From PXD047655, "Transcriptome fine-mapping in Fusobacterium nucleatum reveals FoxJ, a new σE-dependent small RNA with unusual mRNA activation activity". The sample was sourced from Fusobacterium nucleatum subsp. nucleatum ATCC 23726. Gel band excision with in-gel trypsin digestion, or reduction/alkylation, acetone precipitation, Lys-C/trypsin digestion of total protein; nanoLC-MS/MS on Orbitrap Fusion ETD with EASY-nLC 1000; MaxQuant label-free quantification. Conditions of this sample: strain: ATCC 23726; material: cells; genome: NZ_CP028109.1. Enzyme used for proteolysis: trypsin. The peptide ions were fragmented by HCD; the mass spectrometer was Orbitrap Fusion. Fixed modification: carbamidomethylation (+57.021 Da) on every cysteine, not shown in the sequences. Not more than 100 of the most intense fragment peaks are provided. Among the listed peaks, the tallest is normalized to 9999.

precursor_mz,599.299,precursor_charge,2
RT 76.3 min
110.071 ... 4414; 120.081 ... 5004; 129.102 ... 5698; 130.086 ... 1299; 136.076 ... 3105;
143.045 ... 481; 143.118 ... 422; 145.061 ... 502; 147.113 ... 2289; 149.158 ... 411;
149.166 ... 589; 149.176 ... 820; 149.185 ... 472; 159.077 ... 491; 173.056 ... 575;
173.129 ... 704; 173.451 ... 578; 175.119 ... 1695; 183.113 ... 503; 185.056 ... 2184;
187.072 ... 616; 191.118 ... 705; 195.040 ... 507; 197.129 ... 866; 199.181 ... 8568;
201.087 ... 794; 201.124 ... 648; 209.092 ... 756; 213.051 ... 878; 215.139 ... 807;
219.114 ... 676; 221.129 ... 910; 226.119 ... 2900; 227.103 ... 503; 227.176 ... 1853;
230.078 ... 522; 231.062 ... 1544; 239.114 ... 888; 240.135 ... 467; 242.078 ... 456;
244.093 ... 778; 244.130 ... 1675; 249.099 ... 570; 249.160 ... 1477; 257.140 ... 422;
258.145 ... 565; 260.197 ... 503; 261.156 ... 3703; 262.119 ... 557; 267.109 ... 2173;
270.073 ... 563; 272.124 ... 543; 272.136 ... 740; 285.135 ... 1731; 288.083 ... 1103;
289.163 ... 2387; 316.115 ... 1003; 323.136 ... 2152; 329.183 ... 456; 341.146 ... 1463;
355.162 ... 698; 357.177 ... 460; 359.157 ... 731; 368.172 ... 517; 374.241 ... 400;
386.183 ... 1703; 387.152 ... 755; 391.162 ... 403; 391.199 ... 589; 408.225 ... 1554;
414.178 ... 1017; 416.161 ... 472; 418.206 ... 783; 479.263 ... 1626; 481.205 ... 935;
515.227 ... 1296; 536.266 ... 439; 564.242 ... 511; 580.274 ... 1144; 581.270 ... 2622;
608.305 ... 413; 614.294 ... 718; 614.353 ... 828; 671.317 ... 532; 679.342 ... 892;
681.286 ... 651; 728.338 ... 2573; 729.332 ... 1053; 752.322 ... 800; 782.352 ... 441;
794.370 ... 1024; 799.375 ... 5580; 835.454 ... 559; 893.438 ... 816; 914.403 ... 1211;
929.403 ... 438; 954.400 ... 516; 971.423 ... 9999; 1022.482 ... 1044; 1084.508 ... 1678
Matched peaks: y1 = 175.119; y2 = 289.163; y3 = 418.206; y4 = 581.270; y5 = 728.338; y6 = 799.375; y7 = 914.403; y8 = 971.423; y9 = 1084.508; b2 = 227.176; y2-NH3 = 272.136; y4-NH3 = 564.242; y6-NH3 = 782.352; y8-NH3 = 954.400; a2 = 199.181; internal GDA = 244.093; internal LGDA = 357.177; internal GDAF = 391.162; imm F = 120.081; imm Y = 136.076
Top candidate: LLGDAFYENR (0.99)
PTMs: none
Molecular formula: C54H80N14O17
Matched intensity: 38%
Cleavages seen: 9 of 9
From protein: Filamentous hemeagglutinin family domain protein (HMPREF0397_1811, D5RF26)
Protein positions: 1262-1271
Species: Fusobacterium nucleatum